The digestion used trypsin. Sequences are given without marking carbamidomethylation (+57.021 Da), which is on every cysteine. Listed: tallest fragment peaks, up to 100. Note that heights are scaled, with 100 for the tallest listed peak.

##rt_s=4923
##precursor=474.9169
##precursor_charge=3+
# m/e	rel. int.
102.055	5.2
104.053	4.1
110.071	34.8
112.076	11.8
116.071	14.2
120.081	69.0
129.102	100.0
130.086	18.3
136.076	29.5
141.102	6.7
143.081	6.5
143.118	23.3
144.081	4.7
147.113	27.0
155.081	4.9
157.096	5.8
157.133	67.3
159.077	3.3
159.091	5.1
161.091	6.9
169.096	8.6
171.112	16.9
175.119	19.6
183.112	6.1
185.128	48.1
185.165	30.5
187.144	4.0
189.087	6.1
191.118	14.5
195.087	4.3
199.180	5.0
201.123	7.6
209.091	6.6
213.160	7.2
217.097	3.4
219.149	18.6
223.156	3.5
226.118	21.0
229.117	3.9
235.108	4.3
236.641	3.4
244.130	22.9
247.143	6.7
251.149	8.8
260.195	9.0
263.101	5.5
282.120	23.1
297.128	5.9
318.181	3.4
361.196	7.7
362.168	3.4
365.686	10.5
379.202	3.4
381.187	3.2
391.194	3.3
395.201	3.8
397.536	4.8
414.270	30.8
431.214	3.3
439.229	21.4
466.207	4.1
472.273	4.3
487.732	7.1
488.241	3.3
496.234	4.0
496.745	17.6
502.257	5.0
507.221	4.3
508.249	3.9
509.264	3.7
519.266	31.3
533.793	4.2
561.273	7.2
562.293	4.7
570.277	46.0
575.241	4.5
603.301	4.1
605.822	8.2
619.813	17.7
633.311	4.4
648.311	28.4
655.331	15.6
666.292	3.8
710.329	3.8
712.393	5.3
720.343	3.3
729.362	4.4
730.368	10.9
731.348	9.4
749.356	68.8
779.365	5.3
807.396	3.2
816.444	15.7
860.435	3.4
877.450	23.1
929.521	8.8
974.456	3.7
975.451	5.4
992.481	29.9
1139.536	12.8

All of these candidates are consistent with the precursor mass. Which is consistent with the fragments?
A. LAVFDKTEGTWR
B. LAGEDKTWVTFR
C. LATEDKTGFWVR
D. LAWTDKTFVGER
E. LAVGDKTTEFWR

A

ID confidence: confident, 99%
Fragment ions:
- 120.08: imm F
- 749.36: y6
- 157.13: a2
- 185.13: b2
- 570.28: y9++
- 519.27: y4
- 992.48: y8
- 648.31: y5
- 143.12: int. AV-CO
- 877.45: y7
- 244.13: int. DK
- 439.23: y7++
- 175.12: y1
- 219.15: int. VF-CO
- 619.81: y10++
- 496.75: y8++
- 171.11: int. AV
- 655.33: y11++
- 1139.54: y9
- 731.35: y6-H2O
- 361.20: y2
- 561.27: y9-H2O++
- 487.73: y8-H2O++
- 247.14: int. VF
- 263.10: int. FD
- 975.45: y8-NH3
- 102.06: imm E
- 159.09: imm W
- 235.11: int. FD-CO
- 974.46: y8-H2O
- 362.17: int. VFD
- 318.18: int. AVF
- 860.44: y7-NH3
- 159.08: int. GT